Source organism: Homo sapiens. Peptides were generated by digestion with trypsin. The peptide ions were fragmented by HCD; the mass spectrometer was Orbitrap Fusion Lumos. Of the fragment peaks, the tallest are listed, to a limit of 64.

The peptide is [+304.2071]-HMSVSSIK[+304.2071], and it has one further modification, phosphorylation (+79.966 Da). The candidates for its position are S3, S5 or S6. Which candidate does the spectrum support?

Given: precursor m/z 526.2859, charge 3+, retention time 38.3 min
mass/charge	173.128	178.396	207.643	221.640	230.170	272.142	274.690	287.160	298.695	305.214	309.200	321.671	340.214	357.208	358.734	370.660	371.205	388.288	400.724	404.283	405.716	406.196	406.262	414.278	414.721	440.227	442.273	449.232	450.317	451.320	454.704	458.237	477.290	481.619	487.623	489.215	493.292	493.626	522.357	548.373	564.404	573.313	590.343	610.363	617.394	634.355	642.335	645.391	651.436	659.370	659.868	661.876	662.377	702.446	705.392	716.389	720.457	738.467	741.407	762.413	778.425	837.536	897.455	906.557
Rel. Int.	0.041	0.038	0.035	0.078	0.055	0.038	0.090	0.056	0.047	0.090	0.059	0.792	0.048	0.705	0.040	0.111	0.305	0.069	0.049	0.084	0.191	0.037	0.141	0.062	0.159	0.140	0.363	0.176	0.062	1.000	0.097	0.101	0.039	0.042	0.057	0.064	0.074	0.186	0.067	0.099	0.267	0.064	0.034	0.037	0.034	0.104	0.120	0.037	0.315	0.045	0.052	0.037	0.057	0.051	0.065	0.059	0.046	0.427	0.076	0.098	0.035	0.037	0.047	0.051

S3 is the site: [+304.2071]-HMS[+79.9663]VSSIK[+304.2071]. Ion(s) b3(2+) at 370.660, y4 at 738.467 and y5 at 837.536: match for S3, no match for S5. S3, not S6, is consistent with b3(2+) at 370.660, y3 at 651.436 and y4 at 738.467.

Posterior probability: 99%
Identified fragments: y1 = 451.320 | y2 = 564.404 | y3 = 651.436 | y4 = 738.467 | y5 = 837.536 | b1 = 442.273 | b1(2+) = 221.640 | b2 = 573.313 | b2(2+) = 287.160 | b3(2+) = 370.660 | y4-H2O = 720.457 | y6-H3PO4 = 906.557 | b3-H3PO4 = 642.335 | b3-H3PO4(2+) = 321.671 | b4-H3PO4 = 741.407 | b4-H3PO4(2+) = 371.205 | b5-H3PO4(2+) = 414.721 | b5-H2O(2+) = 454.704 | b6-H3PO4(2+) = 458.237 | a1 = 414.278 | precursor-H3PO4(3+) = 493.626 | whole tag = 305.214